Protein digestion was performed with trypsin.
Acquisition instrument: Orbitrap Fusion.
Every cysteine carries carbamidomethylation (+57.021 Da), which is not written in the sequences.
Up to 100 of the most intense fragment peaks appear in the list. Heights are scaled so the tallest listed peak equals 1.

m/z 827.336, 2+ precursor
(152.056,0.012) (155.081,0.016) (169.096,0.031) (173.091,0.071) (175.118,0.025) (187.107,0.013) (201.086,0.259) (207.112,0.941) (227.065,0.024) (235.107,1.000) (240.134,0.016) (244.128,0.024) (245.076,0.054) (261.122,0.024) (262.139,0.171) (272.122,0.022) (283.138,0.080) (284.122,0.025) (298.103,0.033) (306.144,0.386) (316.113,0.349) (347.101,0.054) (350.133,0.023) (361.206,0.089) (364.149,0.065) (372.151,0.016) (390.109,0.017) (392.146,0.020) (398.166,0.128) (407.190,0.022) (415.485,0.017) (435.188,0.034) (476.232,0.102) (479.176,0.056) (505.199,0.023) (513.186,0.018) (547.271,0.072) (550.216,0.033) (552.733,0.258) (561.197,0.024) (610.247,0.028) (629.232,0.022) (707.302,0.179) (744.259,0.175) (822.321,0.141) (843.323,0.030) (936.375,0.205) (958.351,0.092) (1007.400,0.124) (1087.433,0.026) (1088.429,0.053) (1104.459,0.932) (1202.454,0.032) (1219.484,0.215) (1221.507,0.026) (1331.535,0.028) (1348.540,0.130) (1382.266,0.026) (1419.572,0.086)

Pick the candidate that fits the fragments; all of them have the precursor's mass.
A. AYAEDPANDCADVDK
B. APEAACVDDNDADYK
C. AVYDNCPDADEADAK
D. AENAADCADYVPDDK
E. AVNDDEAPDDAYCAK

AYAEDPANDCADVDK, listed as A. The counts of b and y ions that match are 18 for A, 1 for B, 0 for C, 2 for D and 0 for E.

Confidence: firm
Marked peaks: 169.10 [PA internal], 173.09 [AE-CO internal], 201.09 [AE internal], 207.11 [a2], 227.07 [ED-H2O internal], 235.11 [b2], 244.13 [y2-H2O], 245.08 [ED internal], 262.14 [y2], 283.14 [PAN internal], 284.12 [DPA internal], 298.10 [AED-H2O internal], 306.14 [b3], 316.11 [AED internal], 347.10 [DCA internal], 361.21 [y3], 364.15 [YAE internal], 390.11 [NDC internal], 398.17 [DPAN internal], 407.19 [a4], 435.19 [b4], 476.23 [y4], 479.18 [YAED internal], 547.27 [y5], 550.22 [b5], 552.73 [y10++], 610.25 [y11++], 629.23 [PANDCA internal], 707.30 [y6], 822.32 [y7], 936.38 [y8], 1007.40 [y9], 1087.43 [y10-NH3], 1104.46 [y10], 1202.45 [y11-NH3], 1219.48 [y11], 1348.54 [y12], 1419.57 [y13]